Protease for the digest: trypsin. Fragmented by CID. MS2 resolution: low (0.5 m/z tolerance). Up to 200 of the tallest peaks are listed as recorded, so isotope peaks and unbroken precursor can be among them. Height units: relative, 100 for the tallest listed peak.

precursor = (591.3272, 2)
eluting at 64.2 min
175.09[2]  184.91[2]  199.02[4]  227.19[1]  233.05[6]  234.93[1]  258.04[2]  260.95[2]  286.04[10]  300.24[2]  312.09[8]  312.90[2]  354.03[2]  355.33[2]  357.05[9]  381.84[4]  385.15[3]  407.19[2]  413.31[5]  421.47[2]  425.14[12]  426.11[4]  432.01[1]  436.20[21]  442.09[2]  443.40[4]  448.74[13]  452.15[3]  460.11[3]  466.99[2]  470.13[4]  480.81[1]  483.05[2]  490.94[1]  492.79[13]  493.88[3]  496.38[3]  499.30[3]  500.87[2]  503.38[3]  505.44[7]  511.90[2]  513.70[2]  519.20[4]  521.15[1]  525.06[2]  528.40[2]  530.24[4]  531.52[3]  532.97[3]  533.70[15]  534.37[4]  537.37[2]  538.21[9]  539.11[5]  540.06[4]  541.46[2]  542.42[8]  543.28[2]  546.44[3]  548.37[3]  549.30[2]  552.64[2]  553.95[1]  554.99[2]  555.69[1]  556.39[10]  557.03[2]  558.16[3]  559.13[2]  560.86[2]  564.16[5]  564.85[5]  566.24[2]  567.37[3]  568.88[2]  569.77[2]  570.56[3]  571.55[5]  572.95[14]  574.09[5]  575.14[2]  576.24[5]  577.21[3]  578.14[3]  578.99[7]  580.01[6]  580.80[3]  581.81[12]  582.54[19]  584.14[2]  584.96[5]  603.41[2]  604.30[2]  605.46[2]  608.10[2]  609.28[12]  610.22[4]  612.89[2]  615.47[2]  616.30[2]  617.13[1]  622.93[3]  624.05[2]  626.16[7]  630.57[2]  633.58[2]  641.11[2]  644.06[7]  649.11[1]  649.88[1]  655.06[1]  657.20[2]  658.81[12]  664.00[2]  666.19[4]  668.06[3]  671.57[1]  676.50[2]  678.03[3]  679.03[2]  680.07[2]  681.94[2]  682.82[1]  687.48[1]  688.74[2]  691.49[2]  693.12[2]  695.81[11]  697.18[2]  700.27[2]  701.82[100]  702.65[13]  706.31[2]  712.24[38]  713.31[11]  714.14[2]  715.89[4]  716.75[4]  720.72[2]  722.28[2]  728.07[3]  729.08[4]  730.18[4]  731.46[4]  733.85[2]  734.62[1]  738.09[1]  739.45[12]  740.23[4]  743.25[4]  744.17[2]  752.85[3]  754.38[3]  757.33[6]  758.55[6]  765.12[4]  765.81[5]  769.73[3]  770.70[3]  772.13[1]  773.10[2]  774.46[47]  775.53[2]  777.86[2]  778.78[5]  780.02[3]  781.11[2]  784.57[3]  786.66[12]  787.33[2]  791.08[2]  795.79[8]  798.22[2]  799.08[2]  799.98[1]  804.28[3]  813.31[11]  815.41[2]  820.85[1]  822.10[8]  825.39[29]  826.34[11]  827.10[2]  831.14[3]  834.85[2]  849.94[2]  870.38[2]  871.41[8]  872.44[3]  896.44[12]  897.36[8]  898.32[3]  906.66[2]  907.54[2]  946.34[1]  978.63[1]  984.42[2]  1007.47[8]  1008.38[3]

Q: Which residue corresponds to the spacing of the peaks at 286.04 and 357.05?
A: Spacing 71.01 -> alanine (A), residue mass 71.04.

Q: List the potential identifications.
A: DGLALCALIHR
How sure: confident

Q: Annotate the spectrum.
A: 258.04 a3 | 286.04 b3 | 312.09 y2 | 357.05 b4 | 425.14 y3 | 426.11 y3 iso1 | 448.74 y8++ | 452.15 b5-H2O | 470.13 b5 | 533.70 y10++ | 538.21 y4 | 582.54 prec-H2O++ | 609.28 y5 | 610.22 y5 iso1 | 626.16 b7-H2O | 712.24 y6 | 713.31 y6 iso1 | 757.33 b8 | 825.39 y7 | 826.34 y7 iso1 | 870.38 b9 | 896.44 y8 | 897.36 y8 iso1 | 1007.47 b10 | 1008.38 b10 iso1

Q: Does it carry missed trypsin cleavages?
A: There are none.

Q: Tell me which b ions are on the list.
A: b3, b4, b5, b8, b9 and b10.